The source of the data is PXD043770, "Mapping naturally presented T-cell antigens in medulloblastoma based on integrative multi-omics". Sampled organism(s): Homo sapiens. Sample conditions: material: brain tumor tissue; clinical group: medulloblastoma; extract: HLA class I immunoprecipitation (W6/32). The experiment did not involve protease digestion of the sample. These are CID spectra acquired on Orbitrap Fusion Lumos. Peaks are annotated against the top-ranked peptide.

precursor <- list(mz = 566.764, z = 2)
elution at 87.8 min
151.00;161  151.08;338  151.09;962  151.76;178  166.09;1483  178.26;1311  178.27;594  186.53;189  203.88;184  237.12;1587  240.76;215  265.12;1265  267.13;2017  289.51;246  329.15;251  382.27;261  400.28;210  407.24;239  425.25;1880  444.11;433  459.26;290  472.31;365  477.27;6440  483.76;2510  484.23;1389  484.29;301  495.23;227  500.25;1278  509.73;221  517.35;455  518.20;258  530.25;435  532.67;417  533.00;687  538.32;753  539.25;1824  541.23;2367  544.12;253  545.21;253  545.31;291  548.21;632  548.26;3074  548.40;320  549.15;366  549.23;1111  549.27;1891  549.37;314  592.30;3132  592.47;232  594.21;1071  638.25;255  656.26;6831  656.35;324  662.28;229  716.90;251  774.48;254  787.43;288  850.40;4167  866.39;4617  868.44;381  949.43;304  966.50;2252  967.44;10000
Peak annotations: y1+ +F at 166.09; y2+ +T at 267.13; y4+ +PL at 477.27; y5+ +D at 592.30; b2+ +TY at 265.12; b4+ +FE at 541.23; b5+ +D at 656.26; b7+ +PL at 866.39; b8+ +T at 967.44; y4-H2O+ at 459.26; y7-H2O+ at 850.40; b5-H2O+ at 638.25; b8-H2O+ at 949.43; a2+ at 237.12
Peptide matches:
#1 TYFEDPLTF - firm
Modified residues: none | Calculated mass: 1131.5124 Da | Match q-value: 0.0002 | Source protein: Cholesterol 24-hydroxylase (CYP46A1, Q9Y6A2) | Position in protein: 403-411 | Protein's organism: Homo sapiens